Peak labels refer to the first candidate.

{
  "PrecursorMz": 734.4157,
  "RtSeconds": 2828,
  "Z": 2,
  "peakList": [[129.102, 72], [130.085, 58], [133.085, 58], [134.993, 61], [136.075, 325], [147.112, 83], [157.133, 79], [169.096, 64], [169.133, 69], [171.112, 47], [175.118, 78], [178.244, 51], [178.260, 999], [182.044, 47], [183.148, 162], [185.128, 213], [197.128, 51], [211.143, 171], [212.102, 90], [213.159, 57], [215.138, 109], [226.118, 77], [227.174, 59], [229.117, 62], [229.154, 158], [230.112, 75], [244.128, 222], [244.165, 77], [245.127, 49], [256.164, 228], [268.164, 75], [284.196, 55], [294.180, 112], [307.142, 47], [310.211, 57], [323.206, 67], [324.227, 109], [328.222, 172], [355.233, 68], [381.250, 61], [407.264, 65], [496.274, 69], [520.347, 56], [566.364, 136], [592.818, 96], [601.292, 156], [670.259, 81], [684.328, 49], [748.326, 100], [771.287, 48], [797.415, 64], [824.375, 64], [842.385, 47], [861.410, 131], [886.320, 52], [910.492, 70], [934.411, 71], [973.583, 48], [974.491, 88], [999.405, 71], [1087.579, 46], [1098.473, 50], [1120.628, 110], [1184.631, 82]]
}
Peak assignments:
| m/z | ion |
|---|---|
| 175.118 | y1 +R |
| 601.292 | y5 |
| 748.326 | y6 +M[Oxidation] |
| 861.410 | y7 +L |
| 974.491 | y8 +L |
| 1087.579 | y9 +L |
| 1184.631 | y10 +P |
| 592.818 | y10++ |
| 171.112 | b2 +LG |
| 284.196 | b3 +L |
| 381.250 | b4 +P |
| 684.328 | y6-CH4SO |
| 797.415 | y7-CH4SO |
| 910.492 | y8-CH4SO |
| 1120.628 | y10-CH4SO |
Shortlist: {"LGLPLLLM[Oxidation]PEEAR": "high, 90%"}
Formula: C66H114N16O19S | Precursor mass error: +0.1 ppm | Matched intensity: 19% | Cleavages seen: 8 of 12 | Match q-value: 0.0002 | Source protein: tRNA-splicing endonuclease subunit Sen34 (TSEN34, Q9BSV6) | Residues: 46-58 | Taxon: Homo sapiens

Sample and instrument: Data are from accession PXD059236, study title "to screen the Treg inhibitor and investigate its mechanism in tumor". The analysed material came from Homo sapiens. Recorded for this sample: strain: HEK293T expressing RUNX1-Clu-Myc; genotype: overexpression of RUNX1-Clu-Myc; treatment: MG132 then Lanatoside C; dose: MG132 5 µM; time: MG132 1 h, then Lanatoside C 6 h. The peptides come from proteins digested with trypsin. Acquisition: HCD on Orbitrap Fusion Lumos.